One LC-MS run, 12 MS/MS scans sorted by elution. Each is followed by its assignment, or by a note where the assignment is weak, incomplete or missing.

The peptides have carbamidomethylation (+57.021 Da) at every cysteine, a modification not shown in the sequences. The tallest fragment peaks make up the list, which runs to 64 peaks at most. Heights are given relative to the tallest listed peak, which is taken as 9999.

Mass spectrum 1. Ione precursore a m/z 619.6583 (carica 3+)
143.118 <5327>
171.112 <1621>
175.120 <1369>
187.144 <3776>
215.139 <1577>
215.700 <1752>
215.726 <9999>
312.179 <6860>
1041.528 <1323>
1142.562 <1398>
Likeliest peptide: GITITSAATTAQWKDHR
Confidence: 90%
Alternative assignments: none
Molecular formula: C80H129N25O26 | Monoisotopic mass: 1855.9541 Da | Explained intensity: 66% | Bonds covered: 5 of 16 | Order not shown by the fragments: G1-I2, T3-A8, T10-D15
Annotated peaks:
143.118 <5327> (a_2)
171.112 <1621> (b_2)
175.120 <1369> (y_1)
187.144 <3776> (int(IT-CO))
215.139 <1577> (int(IT))
215.700 <1752> (?)
215.726 <9999> (?)
312.179 <6860> (y_2)
1041.528 <1323> (y_8)
1142.562 <1398> (y_9)

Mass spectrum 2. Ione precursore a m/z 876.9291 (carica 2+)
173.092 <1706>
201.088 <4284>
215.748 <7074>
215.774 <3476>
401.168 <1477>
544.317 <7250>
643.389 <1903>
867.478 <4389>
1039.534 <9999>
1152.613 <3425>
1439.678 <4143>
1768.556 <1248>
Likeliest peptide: AEIDGDIGDSHVGLQAR
Confidence: 90%
Alternative assignments: none
Molecular formula: C72H117N23O28 | Monoisotopic mass: 1751.8438 Da | Explained intensity: 77% | Bonds covered: 7 of 16 | Order not shown by the fragments: A1-E2, D4-D6, G8-D9, S10-H11, G13-R17
Annotated peaks:
173.092 <1706> (a_2)
201.088 <4284> (b_2)
215.748 <7074> (?)
215.774 <3476> (?)
401.168 <1477> (int(IDGD))
544.317 <7250> (y_5)
643.389 <1903> (y_6)
867.478 <4389> (y_8)
1039.534 <9999> (y_10)
1152.613 <3425> (y_11)
1439.678 <4143> (y_14)
1768.556 <1248> (?)

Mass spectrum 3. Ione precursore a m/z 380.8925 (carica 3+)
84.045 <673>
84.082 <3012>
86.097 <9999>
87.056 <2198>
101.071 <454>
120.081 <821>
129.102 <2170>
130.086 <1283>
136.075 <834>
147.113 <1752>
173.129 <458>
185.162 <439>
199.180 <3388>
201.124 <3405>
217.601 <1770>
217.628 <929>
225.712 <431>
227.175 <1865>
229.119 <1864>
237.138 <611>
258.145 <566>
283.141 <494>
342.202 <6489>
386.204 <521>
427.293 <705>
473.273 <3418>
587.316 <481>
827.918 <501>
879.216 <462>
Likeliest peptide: LIDIVNPTQK
Confidence: 99%
Alternative assignments: none
Molecular formula: C51H89N13O16 | Monoisotopic mass: 1139.6550 Da | Explained intensity: 84% | Bonds covered: 5 of 9 | Order not shown by the fragments: I4-V5, P7-Q9
Annotated peaks:
84.045 <673> (imm. Q-NH3)
84.082 <3012> (imm. K-NH3)
86.097 <9999> (imm. L/I)
87.056 <2198> (imm. N)
101.071 <454> (imm. Q)
120.081 <821> (?)
129.102 <2170> (y_1-H2O)
130.086 <1283> (y_1-NH3)
136.075 <834> (?)
147.113 <1752> (y_1)
173.129 <458> (?)
185.162 <439> (?)
199.180 <3388> (a_2)
201.124 <3405> (int(ID-CO))
217.601 <1770> (?)
217.628 <929> (?)
225.712 <431> (?)
227.175 <1865> (b_2)
229.119 <1864> (int(ID))
237.138 <611> (y_4(2+))
258.145 <566> (y_2-NH3)
283.141 <494> (?)
342.202 <6489> (b_3)
386.204 <521> (?)
427.293 <705> (?)
473.273 <3418> (y_4)
587.316 <481> (y_5)
827.918 <501> (?)
879.216 <462> (?)

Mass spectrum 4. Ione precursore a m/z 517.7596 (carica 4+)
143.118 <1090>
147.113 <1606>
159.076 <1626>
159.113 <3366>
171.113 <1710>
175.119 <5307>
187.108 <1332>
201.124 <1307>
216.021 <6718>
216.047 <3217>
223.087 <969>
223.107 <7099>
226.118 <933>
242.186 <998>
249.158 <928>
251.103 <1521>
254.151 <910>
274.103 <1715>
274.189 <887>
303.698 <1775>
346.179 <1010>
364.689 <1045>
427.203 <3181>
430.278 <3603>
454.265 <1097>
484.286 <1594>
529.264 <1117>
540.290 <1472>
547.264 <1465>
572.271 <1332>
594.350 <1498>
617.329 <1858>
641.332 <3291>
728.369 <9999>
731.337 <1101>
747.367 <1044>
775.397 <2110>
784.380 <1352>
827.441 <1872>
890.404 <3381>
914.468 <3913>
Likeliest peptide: MDKIGADFLYSVSTLHDR
Confidence: 90%
Alternative assignments: none
Molecular formula: C91H142N24O29S | Monoisotopic mass: 2067.0095 Da | Explained intensity: 33% | Bonds covered: 8 of 17 | Order not shown by the fragments: M1-D7, F8-Y10, H16-D17
Annotated peaks:
143.118 <1090> (?)
147.113 <1606> (?)
159.076 <1626> (?)
159.113 <3366> (?)
171.113 <1710> (?)
175.119 <5307> (y_1)
187.108 <1332> (?)
201.124 <1307> (?)
216.021 <6718> (?)
216.047 <3217> (?)
223.087 <969> (?)
223.107 <7099> (?)
226.118 <933> (?)
242.186 <998> (?)
249.158 <928> (?)
251.103 <1521> (?)
254.151 <910> (?)
274.103 <1715> (?)
274.189 <887> (?)
303.698 <1775> (?)
346.179 <1010> (?)
364.689 <1045> (y_6(2+))
427.203 <3181> (y_3)
430.278 <3603> (?)
454.265 <1097> (?)
484.286 <1594> (?)
529.264 <1117> (?)
540.290 <1472> (y_4)
547.264 <1465> (?)
572.271 <1332> (?)
594.350 <1498> (?)
617.329 <1858> (?)
641.332 <3291> (y_5)
728.369 <9999> (y_6)
731.337 <1101> (b_7)
747.367 <1044> (?)
775.397 <2110> (?)
784.380 <1352> (?)
827.441 <1872> (y_7)
890.404 <3381> (?)
914.468 <3913> (y_8)

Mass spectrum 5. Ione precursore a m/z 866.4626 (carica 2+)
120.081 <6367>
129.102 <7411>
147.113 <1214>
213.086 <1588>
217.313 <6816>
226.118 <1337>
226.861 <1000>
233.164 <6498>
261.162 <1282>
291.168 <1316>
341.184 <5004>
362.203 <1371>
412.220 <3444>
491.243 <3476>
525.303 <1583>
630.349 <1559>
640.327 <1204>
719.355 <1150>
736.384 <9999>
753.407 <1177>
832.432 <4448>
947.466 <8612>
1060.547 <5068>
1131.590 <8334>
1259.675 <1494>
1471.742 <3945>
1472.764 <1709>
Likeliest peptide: FLPDKAIDLLDEAGSK
Confidence: 99%
Alternative assignments: none
Molecular formula: C78H126N18O26 | Monoisotopic mass: 1730.9091 Da | Explained intensity: 88% | Bonds covered: 11 of 15 | Order not shown by the fragments: F1-L2, P3-D4, L10-D11, G14-S15
Annotated peaks:
120.081 <6367> (imm. F)
129.102 <7411> (y_1-H2O)
147.113 <1214> (y_1)
213.086 <1588> (int(PD))
217.313 <6816> (?)
226.118 <1337> (?)
226.861 <1000> (?)
233.164 <6498> (a_2)
261.162 <1282> (b_2)
291.168 <1316> (y_3)
341.184 <5004> (int(PDK))
362.203 <1371> (y_4)
412.220 <3444> (int(PDKA))
491.243 <3476> (y_5)
525.303 <1583> (int(PDKAI))
630.349 <1559> (y_12(2+))
640.327 <1204> (int(PDKAID))
719.355 <1150> (y_7)
736.384 <9999> (y_14(2+))
753.407 <1177> (?)
832.432 <4448> (y_8)
947.466 <8612> (y_9)
1060.547 <5068> (y_10)
1131.590 <8334> (y_11)
1259.675 <1494> (y_12)
1471.742 <3945> (y_14)
1472.764 <1709> (?)

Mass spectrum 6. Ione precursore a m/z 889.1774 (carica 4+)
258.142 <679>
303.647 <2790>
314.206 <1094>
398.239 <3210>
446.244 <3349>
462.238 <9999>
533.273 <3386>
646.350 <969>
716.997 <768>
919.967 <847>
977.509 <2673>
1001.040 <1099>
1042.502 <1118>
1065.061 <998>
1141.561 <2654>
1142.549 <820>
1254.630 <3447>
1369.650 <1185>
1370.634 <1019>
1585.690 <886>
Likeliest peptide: TIVFNTNHDVLDGTETVISGASCTTNCLAPM(+15.99)AK
Confidence: 90%
Alternative assignments: none
Molecular formula: C148H241N41O54S3 | Monoisotopic mass: 3552.6535 Da | Explained intensity: 66% | Bonds covered: 8 of 32 | Order not shown by the fragments: T1-V3, F4-D9, G13-C27, P30-K33
Annotated peaks:
258.142 <679> (int(ISG))
303.647 <2790> (?)
314.206 <1094> (b_3)
398.239 <3210> (y_4-CH4SO)
446.244 <3349> (?)
462.238 <9999> (y_4)
533.273 <3386> (y_5)
646.350 <969> (y_6)
716.997 <768> (?)
919.967 <847> (b_17-H2O(2+))
977.509 <2673> (?)
1001.040 <1099> (?)
1042.502 <1118> (b_9)
1065.061 <998> (?)
1141.561 <2654> (b_10)
1142.549 <820> (?)
1254.630 <3447> (b_11)
1369.650 <1185> (b_12)
1370.634 <1019> (?)
1585.690 <886> (?)

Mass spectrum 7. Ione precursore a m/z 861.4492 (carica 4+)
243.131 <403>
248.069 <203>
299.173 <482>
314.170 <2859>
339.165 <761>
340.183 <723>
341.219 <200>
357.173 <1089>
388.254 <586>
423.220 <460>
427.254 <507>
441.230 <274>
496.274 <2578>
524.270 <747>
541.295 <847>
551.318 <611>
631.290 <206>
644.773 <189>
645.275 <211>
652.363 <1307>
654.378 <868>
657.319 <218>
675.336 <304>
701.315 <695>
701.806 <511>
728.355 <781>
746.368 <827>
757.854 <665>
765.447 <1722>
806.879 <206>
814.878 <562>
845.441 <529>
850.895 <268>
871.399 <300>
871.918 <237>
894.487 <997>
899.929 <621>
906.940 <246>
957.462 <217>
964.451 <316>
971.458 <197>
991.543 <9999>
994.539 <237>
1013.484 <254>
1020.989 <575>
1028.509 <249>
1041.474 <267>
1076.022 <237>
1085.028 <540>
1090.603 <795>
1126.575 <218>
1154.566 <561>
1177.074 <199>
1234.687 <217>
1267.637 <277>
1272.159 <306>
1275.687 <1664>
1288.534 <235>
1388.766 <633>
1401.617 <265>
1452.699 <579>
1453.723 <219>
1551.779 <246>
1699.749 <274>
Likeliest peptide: AIELNISCPNVDHGNHGLLIGQVPELTYAAVK
Confidence: 90%
Alternative assignments: none
Molecular formula: C152H244N42O47S | Monoisotopic mass: 3441.7715 Da | Explained intensity: 68% | Bonds covered: 14 of 31 | Order not shown by the fragments: A1-E3, S7-L18, G21-Q22, A29-K32
Annotated peaks:
243.131 <403> (int(IE))
248.069 <203> (int(SC))
299.173 <482> (?)
314.170 <2859> (b_3)
339.165 <761> (int(ELN-H2O))
340.183 <723> (int(PEL))
341.219 <200> (?)
357.173 <1089> (int(ELN))
388.254 <586> (y_4)
423.220 <460> (?)
427.254 <507> (b_4)
441.230 <274> (int(PELT))
496.274 <2578> (y_9(2+))
524.270 <747> (b_5-NH3)
541.295 <847> (b_5)
551.318 <611> (y_5)
631.290 <206> (?)
644.773 <189> (?)
645.275 <211> (?)
652.363 <1307> (y_6)
654.378 <868> (b_6)
657.319 <218> (?)
675.336 <304> (?)
701.315 <695> (?)
701.806 <511> (?)
728.355 <781> (?)
746.368 <827> (?)
757.854 <665> (?)
765.447 <1722> (y_7)
806.879 <206> (?)
814.878 <562> (?)
845.441 <529> (?)
850.895 <268> (?)
871.399 <300> (?)
871.918 <237> (?)
894.487 <997> (y_8)
899.929 <621> (?)
906.940 <246> (?)
957.462 <217> (?)
964.451 <316> (?)
971.458 <197> (b_18(2+))
991.543 <9999> (y_9)
994.539 <237> (?)
1013.484 <254> (?)
1020.989 <575> (?)
1028.509 <249> (?)
1041.474 <267> (?)
1076.022 <237> (b_20-NH3(2+))
1085.028 <540> (?)
1090.603 <795> (y_10)
1126.575 <218> (?)
1154.566 <561> (?)
1177.074 <199> (b_22(2+))
1234.687 <217> (?)
1267.637 <277> (?)
1272.159 <306> (?)
1275.687 <1664> (y_12)
1288.534 <235> (?)
1388.766 <633> (y_13)
1401.617 <265> (?)
1452.699 <579> (?)
1453.723 <219> (?)
1551.779 <246> (?)
1699.749 <274> (?)

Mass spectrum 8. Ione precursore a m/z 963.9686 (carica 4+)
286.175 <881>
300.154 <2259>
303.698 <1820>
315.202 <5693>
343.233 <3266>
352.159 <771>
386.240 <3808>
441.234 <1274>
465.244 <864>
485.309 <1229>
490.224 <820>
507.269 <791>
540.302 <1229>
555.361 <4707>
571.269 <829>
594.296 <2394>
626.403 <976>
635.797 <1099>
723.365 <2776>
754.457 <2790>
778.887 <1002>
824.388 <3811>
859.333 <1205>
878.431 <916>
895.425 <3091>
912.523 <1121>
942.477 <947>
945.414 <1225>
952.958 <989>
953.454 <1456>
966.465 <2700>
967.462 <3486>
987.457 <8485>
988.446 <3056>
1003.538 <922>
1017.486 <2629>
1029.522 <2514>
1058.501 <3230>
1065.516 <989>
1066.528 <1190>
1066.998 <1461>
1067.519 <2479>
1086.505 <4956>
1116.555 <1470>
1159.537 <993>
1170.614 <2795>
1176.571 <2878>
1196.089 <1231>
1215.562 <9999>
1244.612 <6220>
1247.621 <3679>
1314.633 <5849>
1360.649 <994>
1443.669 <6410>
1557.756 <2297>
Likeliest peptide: KAAEESEEALTEALTGADMVFITAGM(+15.99)GGGSGTGAAPVIAR
Confidence: 65%
Alternative assignments: KAAEESEEALTEALTGADM(+15.99)VFITAGMGGGSGTGAAPVIAR [20%]
Annotated peaks, taking the likeliest candidate:
286.175 <881> (int(ALT))
300.154 <2259> (?)
303.698 <1820> (?)
315.202 <5693> (?)
343.233 <3266> (?)
352.159 <771> (?)
386.240 <3808> (?)
441.234 <1274> (?)
465.244 <864> (?)
485.309 <1229> (?)
490.224 <820> (?)
507.269 <791> (?)
540.302 <1229> (?)
555.361 <4707> (y_5)
571.269 <829> (b_11-H2O(2+))
594.296 <2394> (?)
626.403 <976> (y_6)
635.797 <1099> (b_12-H2O(2+))
723.365 <2776> (y_17(2+))
754.457 <2790> (y_8)
778.887 <1002> (?)
824.388 <3811> (?)
859.333 <1205> (?)
878.431 <916> (?)
895.425 <3091> (?)
912.523 <1121> (y_10)
942.477 <947> (?)
945.414 <1225> (b_9)
952.958 <989> (?)
953.454 <1456> (?)
966.465 <2700> (?)
967.462 <3486> (?)
987.457 <8485> (?)
988.446 <3056> (?)
1003.538 <922> (?)
1017.486 <2629> (?)
1029.522 <2514> (?)
1058.501 <3230> (b_10)
1065.516 <989> (?)
1066.528 <1190> (?)
1066.998 <1461> (?)
1067.519 <2479> (y_23-H2O(2+))
1086.505 <4956> (?)
1116.555 <1470> (?)
1159.537 <993> (b_11)
1170.614 <2795> (y_14)
1176.571 <2878> (?)
1196.089 <1231> (?)
1215.562 <9999> (?)
1244.612 <6220> (?)
1247.621 <3679> (y_27(2+))
1314.633 <5849> (?)
1360.649 <994> (?)
1443.669 <6410> (?)
1557.756 <2297> (?)

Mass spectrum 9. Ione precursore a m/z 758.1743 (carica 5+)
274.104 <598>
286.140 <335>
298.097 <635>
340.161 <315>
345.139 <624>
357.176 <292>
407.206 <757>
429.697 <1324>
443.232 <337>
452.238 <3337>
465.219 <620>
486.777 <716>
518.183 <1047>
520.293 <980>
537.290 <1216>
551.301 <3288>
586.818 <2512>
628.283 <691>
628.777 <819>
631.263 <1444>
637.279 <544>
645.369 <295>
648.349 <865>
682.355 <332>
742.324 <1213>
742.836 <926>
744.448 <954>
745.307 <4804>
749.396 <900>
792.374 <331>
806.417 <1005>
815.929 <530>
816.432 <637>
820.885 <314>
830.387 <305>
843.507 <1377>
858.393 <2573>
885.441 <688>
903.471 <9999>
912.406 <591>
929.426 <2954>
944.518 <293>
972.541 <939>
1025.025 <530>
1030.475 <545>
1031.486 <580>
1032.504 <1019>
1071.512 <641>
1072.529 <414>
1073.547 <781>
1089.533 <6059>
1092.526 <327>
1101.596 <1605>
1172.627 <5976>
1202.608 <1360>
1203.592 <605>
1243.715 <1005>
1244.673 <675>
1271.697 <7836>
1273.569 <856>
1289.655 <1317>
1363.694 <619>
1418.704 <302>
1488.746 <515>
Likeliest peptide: HCYGINLATGDAVEVGEAVGTIAAQSIGEPGTQLTMR
Confidence: 99%
Alternative assignments: none
Molecular formula: C160H260N46O56S2 | Monoisotopic mass: 3785.8353 Da | Explained intensity: 60% | Bonds covered: 19 of 36 | Order not shown by the fragments: H1-C2, Y3-G4, G10-A12, V13-A23, A24-Q25, T35-R37
Annotated peaks:
274.104 <598> (int(TGD))
286.140 <335> (int(DAV))
298.097 <635> (b_2)
340.161 <315> (?)
345.139 <624> (int(ATGD))
357.176 <292> (int(VGEA))
407.206 <757> (y_3)
429.697 <1324> (b_7(2+))
443.232 <337> (y_8-H2O(2+))
452.238 <3337> (y_8(2+))
465.219 <620> (b_8(2+))
486.777 <716> (?)
518.183 <1047> (b_4)
520.293 <980> (y_4)
537.290 <1216> (?)
551.301 <3288> (?)
586.818 <2512> (?)
628.283 <691> (b_12-H2O(2+))
628.777 <819> (b_12-NH3(2+))
631.263 <1444> (b_5)
637.279 <544> (b_12(2+))
645.369 <295> (?)
648.349 <865> (y_5)
682.355 <332> (?)
742.324 <1213> (b_14-H2O(2+))
742.836 <926> (b_14-NH3(2+))
744.448 <954> (?)
745.307 <4804> (b_6)
749.396 <900> (y_6)
792.374 <331> (?)
806.417 <1005> (y_7)
815.929 <530> (?)
816.432 <637> (?)
820.885 <314> (?)
830.387 <305> (?)
843.507 <1377> (?)
858.393 <2573> (b_7)
885.441 <688> (?)
903.471 <9999> (y_8)
912.406 <591> (b_8-NH3)
929.426 <2954> (b_8)
944.518 <293> (?)
972.541 <939> (?)
1025.025 <530> (?)
1030.475 <545> (b_9)
1031.486 <580> (b_9+i)
1032.504 <1019> (y_9)
1071.512 <641> (y_10-H2O)
1072.529 <414> (?)
1073.547 <781> (?)
1089.533 <6059> (y_10)
1092.526 <327> (?)
1101.596 <1605> (?)
1172.627 <5976> (?)
1202.608 <1360> (y_11)
1203.592 <605> (?)
1243.715 <1005> (?)
1244.673 <675> (?)
1271.697 <7836> (?)
1273.569 <856> (b_12)
1289.655 <1317> (y_12)
1363.694 <619> (?)
1418.704 <302> (?)
1488.746 <515> (y_14)
Apparently also in the isolation window: FRLVEVVEEAVII/2 at m/z 758.44, with b_5 645.369, b_7 843.507, b_9 1101.596, b_10 1172.627, b_11 1271.697

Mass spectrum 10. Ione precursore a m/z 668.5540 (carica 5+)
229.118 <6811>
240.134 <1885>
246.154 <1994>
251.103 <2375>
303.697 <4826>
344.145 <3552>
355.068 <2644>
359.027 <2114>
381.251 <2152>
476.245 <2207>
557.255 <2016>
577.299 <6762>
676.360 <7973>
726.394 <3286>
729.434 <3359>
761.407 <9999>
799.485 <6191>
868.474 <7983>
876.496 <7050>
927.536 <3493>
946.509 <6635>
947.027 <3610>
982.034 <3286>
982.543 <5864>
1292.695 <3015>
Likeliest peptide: SNTGIYAQVIDDVAGVTLASASTLDKEVSKGTK
Confidence: 60%
Alternative assignments: none
Annotated peaks:
229.118 <6811> (?)
240.134 <1885> (?)
246.154 <1994> (?)
251.103 <2375> (?)
303.697 <4826> (?)
344.145 <3552> (int(IDD))
355.068 <2644> (?)
359.027 <2114> (?)
381.251 <2152> (?)
476.245 <2207> (int(IYAQ))
557.255 <2016> (?)
577.299 <6762> (?)
676.360 <7973> (?)
726.394 <3286> (y_22(3+))
729.434 <3359> (?)
761.407 <9999> (y_15(2+))
799.485 <6191> (?)
868.474 <7983> (y_17(2+))
876.496 <7050> (?)
927.536 <3493> (?)
946.509 <6635> (y_19(2+))
947.027 <3610> (?)
982.034 <3286> (y_20(2+))
982.543 <5864> (y_20(2+)+i)
1292.695 <3015> (y_12)

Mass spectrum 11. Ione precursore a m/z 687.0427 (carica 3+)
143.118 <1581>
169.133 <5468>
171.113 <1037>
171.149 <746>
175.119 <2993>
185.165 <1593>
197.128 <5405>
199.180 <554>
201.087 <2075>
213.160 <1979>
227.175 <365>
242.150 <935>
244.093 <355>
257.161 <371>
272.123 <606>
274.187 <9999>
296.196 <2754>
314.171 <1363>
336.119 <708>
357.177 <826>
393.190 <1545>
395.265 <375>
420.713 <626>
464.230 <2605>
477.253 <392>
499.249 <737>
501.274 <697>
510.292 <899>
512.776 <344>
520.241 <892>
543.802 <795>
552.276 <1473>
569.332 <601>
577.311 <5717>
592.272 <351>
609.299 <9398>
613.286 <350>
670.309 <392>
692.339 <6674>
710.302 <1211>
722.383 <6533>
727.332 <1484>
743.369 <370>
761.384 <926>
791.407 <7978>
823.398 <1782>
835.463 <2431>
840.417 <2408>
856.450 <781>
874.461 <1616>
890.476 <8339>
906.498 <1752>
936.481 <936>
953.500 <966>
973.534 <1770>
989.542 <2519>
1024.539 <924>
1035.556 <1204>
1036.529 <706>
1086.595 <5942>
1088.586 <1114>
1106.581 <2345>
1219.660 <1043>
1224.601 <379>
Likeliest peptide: VILQDFTGVPVVVDLASMR
Confidence: 90%
Alternative assignments: none
Molecular formula: C93H155N23O27S | Monoisotopic mass: 2058.1183 Da | Explained intensity: 45% | Bonds covered: 12 of 18 | Order not shown by the fragments: V1-I2, L3-D5, F6-G8, S17-M18
Annotated peaks:
143.118 <1581> (?)
169.133 <5468> (?)
171.113 <1037> (?)
171.149 <746> (?)
175.119 <2993> (y_1)
185.165 <1593> (a_2)
197.128 <5405> (?)
199.180 <554> (?)
201.087 <2075> (?)
213.160 <1979> (b_2)
227.175 <365> (?)
242.150 <935> (?)
244.093 <355> (?)
257.161 <371> (?)
272.123 <606> (?)
274.187 <9999> (?)
296.196 <2754> (int(VPV))
314.171 <1363> (int(VVD))
336.119 <708> (?)
357.177 <826> (int(LQD))
393.190 <1545> (y_3)
395.265 <375> (int(VPVV))
420.713 <626> (?)
464.230 <2605> (y_4)
477.253 <392> (?)
499.249 <737> (?)
501.274 <697> (?)
510.292 <899> (int(PVVVD))
512.776 <344> (?)
520.241 <892> (?)
543.802 <795> (y_10(2+))
552.276 <1473> (?)
569.332 <601> (b_5)
577.311 <5717> (y_5)
592.272 <351> (?)
609.299 <9398> (?)
613.286 <350> (?)
670.309 <392> (?)
692.339 <6674> (y_6)
710.302 <1211> (?)
722.383 <6533> (?)
727.332 <1484> (?)
743.369 <370> (?)
761.384 <926> (?)
791.407 <7978> (y_7)
823.398 <1782> (?)
835.463 <2431> (?)
840.417 <2408> (?)
856.450 <781> (b_8-H2O)
874.461 <1616> (b_8)
890.476 <8339> (y_8)
906.498 <1752> (?)
936.481 <936> (?)
953.500 <966> (?)
973.534 <1770> (b_9)
989.542 <2519> (y_9)
1024.539 <924> (?)
1035.556 <1204> (?)
1036.529 <706> (?)
1086.595 <5942> (y_10)
1088.586 <1114> (?)
1106.581 <2345> (?)
1219.660 <1043> (?)
1224.601 <379> (?)
Apparently also in the isolation window: AVDNVNNIIAEALIGYDVR/3 at m/z 687.03, with b_2 171.113, y_2 274.187, b_5 499.249, y_4 552.276, y_5 609.299, y_6 722.383, b_7 727.332, y_7 835.463, b_8 840.417, y_8 906.498, b_9 953.500, b_10 1024.539, y_10 1106.581, y_11 1219.660

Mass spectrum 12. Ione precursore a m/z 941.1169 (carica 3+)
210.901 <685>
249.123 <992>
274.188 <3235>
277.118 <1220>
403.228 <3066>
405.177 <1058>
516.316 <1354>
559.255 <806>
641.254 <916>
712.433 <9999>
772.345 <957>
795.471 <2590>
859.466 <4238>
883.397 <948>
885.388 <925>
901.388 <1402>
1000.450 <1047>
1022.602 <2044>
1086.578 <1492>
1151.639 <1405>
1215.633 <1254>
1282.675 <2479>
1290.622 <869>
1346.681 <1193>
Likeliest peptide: EATGNDALEVFEQAMENIM(+15.99)PVLEVR
Confidence: 90%
Alternative assignments: none
Molecular formula: C120H193N31O43S2 | Monoisotopic mass: 2820.3310 Da | Explained intensity: 91% | Bonds covered: 11 of 24 | Order not shown by the fragments: E1-L8, F11-A14, N17-I18, P20-V21, V24-R25
Annotated peaks:
210.901 <685> (?)
249.123 <992> (int(FE-CO))
274.188 <3235> (y_2)
277.118 <1220> (int(FE))
403.228 <3066> (y_3)
405.177 <1058> (int(FEQ))
516.316 <1354> (y_4)
559.255 <806> (?)
641.254 <916> (b_7-H2O)
712.433 <9999> (y_6)
772.345 <957> (b_8)
795.471 <2590> (y_7-CH4SO)
859.466 <4238> (y_7)
883.397 <948> (?)
885.388 <925> (?)
901.388 <1402> (b_9)
1000.450 <1047> (b_10)
1022.602 <2044> (y_9-CH4SO)
1086.578 <1492> (y_9)
1151.639 <1405> (y_10-CH4SO)
1215.633 <1254> (y_10)
1282.675 <2479> (y_11-CH4SO)
1290.622 <869> (?)
1346.681 <1193> (y_11)

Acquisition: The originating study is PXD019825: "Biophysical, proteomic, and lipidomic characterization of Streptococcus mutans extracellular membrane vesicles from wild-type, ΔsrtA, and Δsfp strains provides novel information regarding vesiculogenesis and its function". The sample originates from Streptococcus mutans serotype C. Recorded for this sample: material: cytoplasmic membrane; medium: Terleckyj defined medium; genotype: srtA deletion. The peptides result from digestion with trypsin. MS used: Q Exactive HF.